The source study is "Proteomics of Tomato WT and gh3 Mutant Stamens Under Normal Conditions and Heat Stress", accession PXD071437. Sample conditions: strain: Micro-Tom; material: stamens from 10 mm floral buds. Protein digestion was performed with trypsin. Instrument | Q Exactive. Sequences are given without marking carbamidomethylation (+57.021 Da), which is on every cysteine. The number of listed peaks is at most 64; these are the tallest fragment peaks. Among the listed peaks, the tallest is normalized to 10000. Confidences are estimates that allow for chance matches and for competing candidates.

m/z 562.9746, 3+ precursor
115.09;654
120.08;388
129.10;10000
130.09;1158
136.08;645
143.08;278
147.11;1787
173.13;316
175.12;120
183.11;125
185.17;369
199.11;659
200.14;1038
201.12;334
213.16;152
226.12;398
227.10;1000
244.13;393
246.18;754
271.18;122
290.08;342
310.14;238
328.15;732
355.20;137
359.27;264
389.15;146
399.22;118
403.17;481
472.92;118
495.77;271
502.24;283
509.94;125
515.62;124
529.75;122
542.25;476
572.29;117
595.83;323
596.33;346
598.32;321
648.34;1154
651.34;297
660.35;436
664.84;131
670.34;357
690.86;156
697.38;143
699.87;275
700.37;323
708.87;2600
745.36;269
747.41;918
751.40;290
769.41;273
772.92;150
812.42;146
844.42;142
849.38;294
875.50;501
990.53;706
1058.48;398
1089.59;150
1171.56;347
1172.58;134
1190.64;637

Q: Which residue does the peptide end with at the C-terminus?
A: Lysine (K).

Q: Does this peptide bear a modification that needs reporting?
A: None.

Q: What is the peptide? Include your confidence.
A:
#1 AAKPETVDKVCEIVK, probability 99%

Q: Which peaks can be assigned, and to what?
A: 115.09 = a2, 129.10 = y1-H2O, 130.09 = y1-NH3, 143.08 = b2, 147.11 = y1, 246.18 = y2, 271.18 = b3, 310.14 = int(PET-H2O), 328.15 = int(PET), 355.20 = int(KPE), 359.27 = y3, 389.15 = int(VCE), 403.17 = int(CEI), 472.92 = y12+++, 495.77 = y8++, 502.24 = int(VCEI), 515.62 = y13+++, 542.25 = int(PETVD), 595.83 = y10++, 596.33 = y10++ M+1, 598.32 = b6, 648.34 = y5, 651.34 = y11-H2O++, 660.35 = y11++, 664.84 = b12++, 670.34 = int(PETVDK), 697.38 = b7, 699.87 = y12-H2O++, 700.37 = y12-NH3++, 708.87 = y12++, 747.41 = y6, 772.92 = y13++, 812.42 = b8, 875.50 = y7, 990.53 = y8, 1089.59 = y9, 1190.64 = y10